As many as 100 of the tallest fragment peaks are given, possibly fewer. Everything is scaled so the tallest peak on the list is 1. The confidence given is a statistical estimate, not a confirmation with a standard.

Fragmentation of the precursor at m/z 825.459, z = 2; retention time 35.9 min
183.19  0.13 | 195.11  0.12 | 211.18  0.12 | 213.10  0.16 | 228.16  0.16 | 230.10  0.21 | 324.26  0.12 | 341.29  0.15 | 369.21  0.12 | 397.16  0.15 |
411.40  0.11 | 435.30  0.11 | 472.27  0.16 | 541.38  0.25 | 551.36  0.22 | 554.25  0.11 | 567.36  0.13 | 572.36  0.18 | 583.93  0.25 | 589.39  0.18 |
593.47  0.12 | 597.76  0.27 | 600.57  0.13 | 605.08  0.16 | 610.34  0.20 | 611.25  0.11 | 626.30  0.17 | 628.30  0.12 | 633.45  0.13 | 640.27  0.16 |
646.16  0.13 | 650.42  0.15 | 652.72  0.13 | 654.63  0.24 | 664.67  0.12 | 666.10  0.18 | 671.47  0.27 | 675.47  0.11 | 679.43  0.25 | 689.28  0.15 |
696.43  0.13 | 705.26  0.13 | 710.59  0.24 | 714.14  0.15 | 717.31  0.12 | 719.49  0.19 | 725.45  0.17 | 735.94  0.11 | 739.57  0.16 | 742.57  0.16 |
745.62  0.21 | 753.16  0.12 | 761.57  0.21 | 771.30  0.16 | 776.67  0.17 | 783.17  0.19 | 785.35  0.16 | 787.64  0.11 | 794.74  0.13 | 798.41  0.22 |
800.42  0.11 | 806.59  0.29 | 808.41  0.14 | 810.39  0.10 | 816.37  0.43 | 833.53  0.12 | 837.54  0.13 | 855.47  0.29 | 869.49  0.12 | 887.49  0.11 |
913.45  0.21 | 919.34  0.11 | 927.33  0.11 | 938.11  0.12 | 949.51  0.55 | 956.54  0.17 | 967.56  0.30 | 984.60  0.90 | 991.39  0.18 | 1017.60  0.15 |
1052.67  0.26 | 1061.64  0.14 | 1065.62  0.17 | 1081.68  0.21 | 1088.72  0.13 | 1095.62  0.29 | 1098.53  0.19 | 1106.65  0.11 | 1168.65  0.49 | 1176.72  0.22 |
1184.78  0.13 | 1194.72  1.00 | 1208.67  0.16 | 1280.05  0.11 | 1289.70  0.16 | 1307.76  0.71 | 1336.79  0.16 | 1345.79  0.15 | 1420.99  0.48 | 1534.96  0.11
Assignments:
230.10 → y2+ +NP
228.16 → b2+ +VK
671.47 → b6+
742.57 → b7+ +A
855.47 → b8+ +L
984.60 → b9+ +E
1081.68 → b10+ +P
1194.72 → b11+ +I
1307.76 → b12+ +L
1420.99 → b13+ +L
1534.96 → b14+ +N
211.18 → b2-NH3+
725.45 → b7-NH3+
837.54 → b8-H2O+
967.56 → b9-NH3+
1176.72 → b11-H2O+
1289.70 → b12-H2O+
816.37 → prec-H2O++
Possible identities:
1) VKEQGEALEPILLNP 0.99
Modifications: none
Matched intensity: 31%
Cleavages seen: 10 of 14
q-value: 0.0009
Precursor neutral mass: 1648.903 Da
Order taken from the database: V1-K2, E3-E6

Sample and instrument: Sample conditions: run type: fraction series; organism: Candidatus Nanohaloarchaeum antarcticus with Halorubrum lacusprofundi (enrichment co-culture); material: cells (whole cell protein extract); extract: SDS-PAGE gel slice, in-gel trypsin digest; fraction: gel slice 95-175 kDa. Protease for the digest: trypsin. The mass spectrometer used for acquisition was Orbitrap Fusion Lumos. Fragment m/z values are accurate only to about 0.5.